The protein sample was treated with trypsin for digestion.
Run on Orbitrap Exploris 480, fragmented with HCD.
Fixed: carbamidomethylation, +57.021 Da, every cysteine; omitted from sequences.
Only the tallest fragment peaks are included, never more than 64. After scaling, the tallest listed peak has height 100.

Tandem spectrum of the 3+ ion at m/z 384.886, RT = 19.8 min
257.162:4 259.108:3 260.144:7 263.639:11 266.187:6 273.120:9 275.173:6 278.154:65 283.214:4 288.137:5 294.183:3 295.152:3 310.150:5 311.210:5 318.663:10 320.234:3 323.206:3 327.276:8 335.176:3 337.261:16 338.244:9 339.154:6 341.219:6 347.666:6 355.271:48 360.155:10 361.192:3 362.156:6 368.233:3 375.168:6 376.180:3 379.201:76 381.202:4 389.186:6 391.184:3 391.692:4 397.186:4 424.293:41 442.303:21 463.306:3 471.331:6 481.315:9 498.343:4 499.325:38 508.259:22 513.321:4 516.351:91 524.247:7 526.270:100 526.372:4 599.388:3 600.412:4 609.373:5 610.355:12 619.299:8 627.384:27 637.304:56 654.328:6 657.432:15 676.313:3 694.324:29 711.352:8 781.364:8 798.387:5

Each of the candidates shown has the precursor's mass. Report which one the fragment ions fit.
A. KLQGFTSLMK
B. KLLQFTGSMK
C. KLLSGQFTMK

The answer is C.

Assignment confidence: 99%
Fragment matches:
- 260.144: y2-H2O
- 263.639: y4²⁺
- 273.120: int SGQ
- 278.154: y2
- 318.663: y5-H2O²⁺
- 327.276: a3
- 337.261: b3-H2O
- 338.244: b3-NH3
- 347.666: y6-NH3²⁺
- 355.271: b3
- 361.192: y3-H2O
- 379.201: y3
- 391.184: y7-NH3²⁺
- 424.293: b4-H2O
- 442.303: b4
- 471.331: a5
- 481.315: b5-H2O
- 499.325: b5
- 508.259: y4-H2O
- 526.270: y4
- 599.388: a6
- 609.373: b6-H2O
- 610.355: b6-NH3
- 627.384: b6
- 637.304: y5-NH3
- 654.328: y5
- 694.324: y6-NH3
- 711.352: y6
- 781.364: y7-NH3
- 798.387: y7